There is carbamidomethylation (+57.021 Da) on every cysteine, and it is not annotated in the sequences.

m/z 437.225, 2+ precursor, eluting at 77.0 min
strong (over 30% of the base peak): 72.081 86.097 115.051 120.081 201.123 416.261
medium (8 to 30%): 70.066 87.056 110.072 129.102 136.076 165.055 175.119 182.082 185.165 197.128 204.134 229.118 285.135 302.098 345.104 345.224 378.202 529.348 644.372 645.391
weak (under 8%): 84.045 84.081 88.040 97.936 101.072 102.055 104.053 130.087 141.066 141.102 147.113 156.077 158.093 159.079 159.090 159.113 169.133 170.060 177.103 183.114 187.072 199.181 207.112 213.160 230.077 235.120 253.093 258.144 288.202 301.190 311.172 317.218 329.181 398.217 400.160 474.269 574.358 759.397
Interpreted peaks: immonium L/I 86.097 | y4 416.261 | b1 115.051 | a1 87.056 | y3 345.224 | b3 345.104 | y1 175.119 | y5 529.348 | y6 644.372 | y7 759.397 | b2 230.077 | y2 288.202 | immonium D 88.040 | y1-NH3 158.093
ID: (carb)-ADDIAGIR, 0.90
Elemental formula: C35H60N12O14
Matched intensity: 36%
Observed mass: 872.435 Da
Order taken from the database: none

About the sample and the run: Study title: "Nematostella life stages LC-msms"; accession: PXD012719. Species: Nematostella vectensis. Protein digestion was performed with trypsin. Mass spectrometer Q Exactive, fragmentation HCD.